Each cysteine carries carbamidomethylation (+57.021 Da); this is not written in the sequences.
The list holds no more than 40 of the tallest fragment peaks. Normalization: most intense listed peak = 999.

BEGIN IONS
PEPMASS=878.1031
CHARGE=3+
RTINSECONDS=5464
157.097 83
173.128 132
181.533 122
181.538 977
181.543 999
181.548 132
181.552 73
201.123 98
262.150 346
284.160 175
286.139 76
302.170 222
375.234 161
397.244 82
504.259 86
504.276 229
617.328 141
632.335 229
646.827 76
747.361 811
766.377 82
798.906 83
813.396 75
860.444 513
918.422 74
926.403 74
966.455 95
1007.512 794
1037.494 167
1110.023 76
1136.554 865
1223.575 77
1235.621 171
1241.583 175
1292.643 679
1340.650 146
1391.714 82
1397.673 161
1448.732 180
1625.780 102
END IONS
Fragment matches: 262.150 y2 | 375.234 y3 | 504.276 y4 | 632.335 y5 | 747.361 y6 | 860.444 y7 | 1007.512 y8 | 504.259 y8²⁺ | 1136.554 y9 | 1235.621 y10 | 1292.643 y11 | 646.827 y11²⁺ | 1391.714 y12 | 1448.732 y13 | 201.123 b2 | 302.170 b3 | 766.377 b7 | 966.455 b9 | 1037.494 b10 | 1241.583 b12 | 1340.650 b13 | 1397.673 b14 | 1625.780 b16 | 284.160 b3-H2O | 397.244 b4-H2O | 617.328 b6-H2O | 1223.575 b12-H2O | 173.128 a2 | 157.097 int. GV | 286.139 int. GVE
Possible sequences:
1) SLTLGYMAEAFGVGVEFIDQELSR	99%
Elemental formula: C118H182N28O38S
Intensity explained: 73%
Bond coverage: 17 of 23
Taxon: Homo sapiens
Observed mass: 2631.287 Da

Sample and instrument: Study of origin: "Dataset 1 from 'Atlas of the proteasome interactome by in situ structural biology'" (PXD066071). Organism of origin: Homo sapiens. Digest: trypsin. Instrument | Orbitrap Eclipse.